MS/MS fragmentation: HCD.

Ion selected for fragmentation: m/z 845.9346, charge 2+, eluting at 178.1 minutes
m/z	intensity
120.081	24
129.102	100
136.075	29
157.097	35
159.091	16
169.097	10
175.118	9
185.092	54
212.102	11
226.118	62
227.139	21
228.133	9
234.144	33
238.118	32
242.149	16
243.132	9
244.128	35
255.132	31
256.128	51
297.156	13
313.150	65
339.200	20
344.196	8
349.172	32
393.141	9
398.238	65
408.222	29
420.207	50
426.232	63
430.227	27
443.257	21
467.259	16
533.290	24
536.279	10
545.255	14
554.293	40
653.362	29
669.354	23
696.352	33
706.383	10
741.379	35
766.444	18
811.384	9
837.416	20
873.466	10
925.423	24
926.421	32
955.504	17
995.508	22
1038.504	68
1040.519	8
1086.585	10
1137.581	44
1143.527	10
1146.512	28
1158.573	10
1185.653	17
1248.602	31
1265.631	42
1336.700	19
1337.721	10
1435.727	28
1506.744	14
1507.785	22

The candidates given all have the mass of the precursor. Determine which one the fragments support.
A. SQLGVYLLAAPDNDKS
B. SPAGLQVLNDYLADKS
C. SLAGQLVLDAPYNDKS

B fits best. Matching b and y ions: 2 for A, 20 for B and 2 for C.

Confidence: firm, 99%
Fragment ions: y2 (234.144); y3 (349.172); y4 (420.207); y5 (533.290); y6 (696.352); y7 (811.384); y8 (925.423); y9 (1038.504); y10 (1137.581); y11 (1265.631); y13 (1435.727); b2 (185.092); b3 (256.128); b4 (313.150); b5 (426.232); b6 (554.293); b7 (653.362); b8 (766.444); b10 (995.508); b11 (1158.573); y11-17 (1248.602); b3-18 (238.118); b5-18 (408.222); b6-18 (536.279); a2 (157.097); a3 (228.133); a5 (398.238); precursor-17(2+) (837.416); int. PA (169.097); int. PAG (226.118); int. LQ (242.149); int. DK (244.128); int. PAGL (339.200); int. NDY (393.141); int. PAGLQ (467.259); Imm-Y (136.075)